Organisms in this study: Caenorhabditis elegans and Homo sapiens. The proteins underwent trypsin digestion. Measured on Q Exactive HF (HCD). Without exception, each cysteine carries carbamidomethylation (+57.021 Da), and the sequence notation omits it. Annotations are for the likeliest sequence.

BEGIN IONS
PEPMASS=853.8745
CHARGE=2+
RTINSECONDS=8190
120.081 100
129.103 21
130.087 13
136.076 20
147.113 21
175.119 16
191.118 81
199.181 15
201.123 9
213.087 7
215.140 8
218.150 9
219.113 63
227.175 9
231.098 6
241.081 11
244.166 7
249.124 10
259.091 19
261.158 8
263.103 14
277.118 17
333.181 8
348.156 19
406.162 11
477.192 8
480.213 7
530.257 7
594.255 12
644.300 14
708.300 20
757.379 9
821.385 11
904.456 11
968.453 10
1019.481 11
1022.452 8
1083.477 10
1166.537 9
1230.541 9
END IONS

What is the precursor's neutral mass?
Using (m/z − 1.00728) × 2, the mass is 1705.734 Da.

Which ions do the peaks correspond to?
147.113 [y1 +K], 218.150 [y2 +A], 333.181 [y3 +D], 480.213 [y4 +M[Oxidation]], 594.255 [y5 +N], 708.300 [y6 +N], 821.385 [y7 +L], 968.453 [y8 +F], 1083.477 [y9 +D], 1230.541 [y10 +F], 219.113 [b2 +AF], 348.156 [b3 +E], 129.103 [y1-18], 130.087 [y1-17], 201.123 [y2-17], 530.257 [y5-64], 644.300 [y6-64], 757.379 [y7-64], 904.456 [y8-64], 1019.481 [y9-64], 191.118 [a2], 231.098 [int(EE-28)], 241.081 [int(EE-18)], 249.124 [int(FE-28)], 259.091 [int(EE)], 261.158 [int(FL)], 263.103 [int(FD)], 277.118 [int(FE)], 406.162 [int(FEE)], 120.081 [imm F]

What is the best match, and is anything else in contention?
{"AFEEFDFLNNM[Oxidation]DAK": "99%"}

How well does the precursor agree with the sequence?
Calc. m/z 853.8720, error +3.0 ppm.

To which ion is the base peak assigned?
You are looking at imm F at m/z 120.081, which corresponds to the immonium ion of phenylalanine.

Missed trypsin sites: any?
None.